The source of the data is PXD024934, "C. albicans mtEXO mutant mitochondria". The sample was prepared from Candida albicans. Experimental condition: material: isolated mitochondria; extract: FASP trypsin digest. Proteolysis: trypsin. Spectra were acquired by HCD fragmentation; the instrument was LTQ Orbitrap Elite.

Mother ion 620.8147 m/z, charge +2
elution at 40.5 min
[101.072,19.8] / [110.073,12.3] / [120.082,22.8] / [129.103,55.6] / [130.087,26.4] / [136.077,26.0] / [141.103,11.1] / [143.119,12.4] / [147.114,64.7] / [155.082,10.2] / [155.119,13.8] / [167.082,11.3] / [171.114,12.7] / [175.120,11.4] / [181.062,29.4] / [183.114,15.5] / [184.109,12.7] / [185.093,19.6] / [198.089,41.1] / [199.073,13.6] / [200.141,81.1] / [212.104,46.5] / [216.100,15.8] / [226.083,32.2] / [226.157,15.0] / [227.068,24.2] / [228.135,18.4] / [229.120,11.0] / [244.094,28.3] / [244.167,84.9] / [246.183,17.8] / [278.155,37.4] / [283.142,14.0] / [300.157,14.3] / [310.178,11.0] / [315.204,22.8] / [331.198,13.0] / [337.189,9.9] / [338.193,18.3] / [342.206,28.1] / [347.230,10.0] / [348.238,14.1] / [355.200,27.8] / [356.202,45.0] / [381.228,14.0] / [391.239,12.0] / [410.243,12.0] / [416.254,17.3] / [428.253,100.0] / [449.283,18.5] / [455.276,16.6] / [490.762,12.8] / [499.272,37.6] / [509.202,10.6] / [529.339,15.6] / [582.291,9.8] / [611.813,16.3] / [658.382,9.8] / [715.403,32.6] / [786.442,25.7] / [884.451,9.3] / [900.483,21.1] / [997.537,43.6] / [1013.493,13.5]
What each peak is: y1 +K = 147.114, y2 +P = 244.167, y3 +A = 315.204, y4 +T = 416.254, y5 +L = 529.339, y6 +E = 658.382, y7 +G = 715.403, y8 +A = 786.442, y9 +N = 900.483, y10 +P = 997.537, y10^2 = 499.272, b2 +QD = 244.094, y1-18 = 129.103, y1-17 = 130.087, y2-18 = 226.157, y10-17^2 = 490.762, b2-18 = 226.083, b2-17 = 227.068, b5-17 = 509.202, a1 = 101.072, a2 = 216.100, p-18^2 = 611.813, int. PNA = 283.142, int. GEL = 300.157, int. PNAGEL = 582.291
Leading candidate: QDPNAGELTAPK
Match probability: 99%
Error: +4.3 ppm
Matched intensity: 44%
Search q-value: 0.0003
From protein: Tfs1p (TFS1, Q5A1M1)
Protein's organism: Candida albicans
Stretches of unproven order: Q1-D2